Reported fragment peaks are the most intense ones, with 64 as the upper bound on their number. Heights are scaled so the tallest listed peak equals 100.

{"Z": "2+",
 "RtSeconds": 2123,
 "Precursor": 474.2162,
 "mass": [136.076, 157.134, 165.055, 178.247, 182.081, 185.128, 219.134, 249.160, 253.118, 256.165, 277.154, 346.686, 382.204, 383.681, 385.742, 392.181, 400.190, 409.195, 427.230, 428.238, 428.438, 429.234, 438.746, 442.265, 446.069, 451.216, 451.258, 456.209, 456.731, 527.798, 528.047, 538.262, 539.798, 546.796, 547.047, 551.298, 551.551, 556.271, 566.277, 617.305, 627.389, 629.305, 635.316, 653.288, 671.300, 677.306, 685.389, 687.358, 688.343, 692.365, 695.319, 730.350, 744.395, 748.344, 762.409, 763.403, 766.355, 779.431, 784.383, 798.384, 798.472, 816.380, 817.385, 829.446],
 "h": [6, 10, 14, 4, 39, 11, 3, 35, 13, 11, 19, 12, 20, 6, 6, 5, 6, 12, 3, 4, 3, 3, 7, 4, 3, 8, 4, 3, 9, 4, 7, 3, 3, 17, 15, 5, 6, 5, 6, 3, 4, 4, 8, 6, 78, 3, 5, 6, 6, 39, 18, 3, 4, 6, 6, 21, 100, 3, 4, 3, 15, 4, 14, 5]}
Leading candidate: MPHVTEAY
Confidence: 0.99
Alternative assignments: none close
Molecular formula: C42H62N10O13S | Calculated mass: 946.4219 Da | Intensity explained: 29% | Bond coverage: 3 of 7 | Species: Homo sapiens | Order not shown by the fragments: M1-T5
Fragment annotation: imm. Y 136.076 | y1 182.081 | y2 253.118 | b7^2 383.681 | b5 566.277 | internal-PHVTEA 635.316 | b6-18 677.306 | b6 695.319 | b7-18 748.344 | b7 766.355 | y7-18 798.384
Another precursor seems to contribute: YLDEAHSI/2 at m/z 474.23, with y2 219.134 | b2 277.154 | b3 392.181 | y4 427.230 | y5 556.271 | y6 671.300 | y7 784.383

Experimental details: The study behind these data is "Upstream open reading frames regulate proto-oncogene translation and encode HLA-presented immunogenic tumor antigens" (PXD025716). The sample originates from Homo sapiens. Take into account that no protease digestion was applied to these peptides. Fragmented by CID.